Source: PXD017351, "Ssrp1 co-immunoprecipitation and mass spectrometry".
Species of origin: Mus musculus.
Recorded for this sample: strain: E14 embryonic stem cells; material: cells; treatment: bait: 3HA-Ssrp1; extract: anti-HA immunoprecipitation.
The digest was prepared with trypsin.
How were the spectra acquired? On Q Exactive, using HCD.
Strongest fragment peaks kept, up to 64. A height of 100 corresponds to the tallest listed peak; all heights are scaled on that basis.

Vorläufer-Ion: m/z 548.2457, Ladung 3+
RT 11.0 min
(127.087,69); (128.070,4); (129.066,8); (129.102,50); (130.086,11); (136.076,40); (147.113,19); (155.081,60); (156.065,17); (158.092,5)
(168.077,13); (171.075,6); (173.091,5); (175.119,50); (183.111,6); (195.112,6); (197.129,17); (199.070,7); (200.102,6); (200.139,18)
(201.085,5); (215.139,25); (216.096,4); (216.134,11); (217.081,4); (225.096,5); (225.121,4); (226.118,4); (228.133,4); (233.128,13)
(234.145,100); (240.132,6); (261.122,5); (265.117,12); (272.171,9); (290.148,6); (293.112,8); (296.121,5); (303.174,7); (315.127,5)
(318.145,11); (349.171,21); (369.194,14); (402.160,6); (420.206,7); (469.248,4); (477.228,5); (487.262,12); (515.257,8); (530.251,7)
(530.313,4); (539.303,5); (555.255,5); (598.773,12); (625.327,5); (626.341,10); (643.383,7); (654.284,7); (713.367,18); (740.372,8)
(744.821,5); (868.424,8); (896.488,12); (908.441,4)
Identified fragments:
y1 +R: 175.119
y3 +GH: 369.194
y5 +GL: 539.303
y6 +S: 626.341
y7 +S: 713.367
y11^2: 555.255
y12^2 +S: 598.773
y14^2 +YE: 744.821
b2 +GP: 155.081
b3 +Y: 318.145
y1-NH3: 158.092
y4-NH3^2: 233.128
y13-H2O^2: 654.284
a2: 127.087
a3: 290.148
int. GLG: 228.133
imm Y: 136.076
Best hit: GPYESGSS(+27.99)HSSGLGHR - 40%; GPYESGS(+27.99)SHSSGLGHR - 40%
Protein: Hornerin (HRNR, Q86YZ3)
Species: Homo sapiens